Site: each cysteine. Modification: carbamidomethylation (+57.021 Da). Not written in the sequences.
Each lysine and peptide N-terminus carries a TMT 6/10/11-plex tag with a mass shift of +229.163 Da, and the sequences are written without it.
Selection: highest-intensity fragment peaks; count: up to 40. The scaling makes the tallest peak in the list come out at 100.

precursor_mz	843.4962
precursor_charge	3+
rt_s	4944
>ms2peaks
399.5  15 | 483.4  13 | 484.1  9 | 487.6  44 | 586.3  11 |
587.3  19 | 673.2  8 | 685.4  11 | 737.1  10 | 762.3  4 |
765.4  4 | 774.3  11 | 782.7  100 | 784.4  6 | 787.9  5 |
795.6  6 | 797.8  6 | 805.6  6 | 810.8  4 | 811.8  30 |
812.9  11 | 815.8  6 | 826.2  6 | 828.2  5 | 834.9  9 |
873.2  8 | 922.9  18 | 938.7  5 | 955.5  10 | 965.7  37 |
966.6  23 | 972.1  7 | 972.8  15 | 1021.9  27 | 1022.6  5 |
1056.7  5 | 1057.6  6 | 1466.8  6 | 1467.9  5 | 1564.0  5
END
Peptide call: KPLPAPPGQQTGNVVVPQSR, confident, 99%
Calculated mass: 2527.4640 Da | Precursor mass error: +1.1 ppm | Intensity explained: 62% | Bond coverage: 11 of 19 | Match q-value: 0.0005 | Organism: Paratrimastix pyriformis | Stretches of unproven order: P2-L3, P4-A5, P7-Q9, G12-N13, P17-R20
Fragment ions: 399.5: b3²⁺ | 483.4: b5²⁺ | 586.3: y5 | 587.3: b1 | 673.2: b9²⁺ | 685.4: y6 | 737.1: b10²⁺ | 782.7: y15²⁺ | 784.4: y7 | 873.2: b13²⁺ | 922.9: y18²⁺ or b14²⁺ | 955.5: y9 | 965.7: b5 | 966.6: b5 isotope | 1021.9: b16²⁺ | 1056.7: y10 | 1466.8: y14 | 1467.9: y14 isotope | 1564.0: y15

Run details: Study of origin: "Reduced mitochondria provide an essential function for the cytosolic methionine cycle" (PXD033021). The sample derives from Paratrimastix pyriformis. Recorded for this sample: material: cells; tmt channels: differential centrifugation subcellular fractions (LOPIT). The digestion used trypsin. Spectra from Orbitrap Fusion, fragmentation method CID. Fragment tolerance: 0.5 m/z.